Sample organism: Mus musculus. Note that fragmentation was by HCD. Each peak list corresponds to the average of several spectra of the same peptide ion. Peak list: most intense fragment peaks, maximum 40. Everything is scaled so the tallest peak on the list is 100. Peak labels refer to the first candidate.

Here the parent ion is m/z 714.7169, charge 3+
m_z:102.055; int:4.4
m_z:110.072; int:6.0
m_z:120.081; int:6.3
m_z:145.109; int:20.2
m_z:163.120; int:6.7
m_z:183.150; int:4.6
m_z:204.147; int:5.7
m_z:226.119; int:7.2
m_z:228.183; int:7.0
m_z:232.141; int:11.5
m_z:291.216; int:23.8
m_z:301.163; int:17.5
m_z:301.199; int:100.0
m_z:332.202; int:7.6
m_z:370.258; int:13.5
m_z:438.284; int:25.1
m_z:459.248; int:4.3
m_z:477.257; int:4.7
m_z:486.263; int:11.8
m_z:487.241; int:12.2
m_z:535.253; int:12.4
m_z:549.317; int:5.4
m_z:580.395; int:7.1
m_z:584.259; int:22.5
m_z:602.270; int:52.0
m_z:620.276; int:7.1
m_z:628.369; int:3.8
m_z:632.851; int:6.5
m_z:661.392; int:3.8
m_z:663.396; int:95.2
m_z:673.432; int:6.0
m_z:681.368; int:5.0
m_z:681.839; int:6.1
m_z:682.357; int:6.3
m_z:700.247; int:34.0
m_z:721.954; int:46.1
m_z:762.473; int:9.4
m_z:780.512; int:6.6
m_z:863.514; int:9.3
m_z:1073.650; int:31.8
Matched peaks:
291.216	y1
438.284	y2
663.396	y4
332.202	y4^2+
863.514	y6
1073.650	y8
673.432	y9^2+
721.954	y10^2+
232.141	b1
700.247	b4
535.253	b6^2+
549.317	y3-NH3
301.163	b2-H3PO4
487.241	b3-H3PO4
602.270	b4-H3PO4
486.263	b6-H3PO4^2+
681.839	b9-H2O^2+
204.147	a1
226.119	internal-PQ
370.258	internal-PK(+144.10)
580.395	internal-PK(+144.10)PI
780.512	internal-PK(+144.10)PITV
120.081	F immonium
145.109	tag ion
Match: (+144.10)-SS(+79.97)WDPK(+144.10)PITVPQFK(+144.10) 95%
PTMs: an iTRAQ 4-plex tag on the N-terminus, phosphorylation on S2, an iTRAQ 4-plex tag on K6 and an iTRAQ 4-plex tag on K14 | Formula: C89[13C]9H153N21[15N]3O27P | Monoisotopic mass: 2141.1288 Da | Share of listed intensity explained: 70% | Source protein: Protein DOP1B (Dop1b, Q3UHQ6) | Protein positions: 678-691 | Protein's organism: Mus musculus | Stretches of unproven order: S2-D4, P7-I8, T9-V10, P11-Q12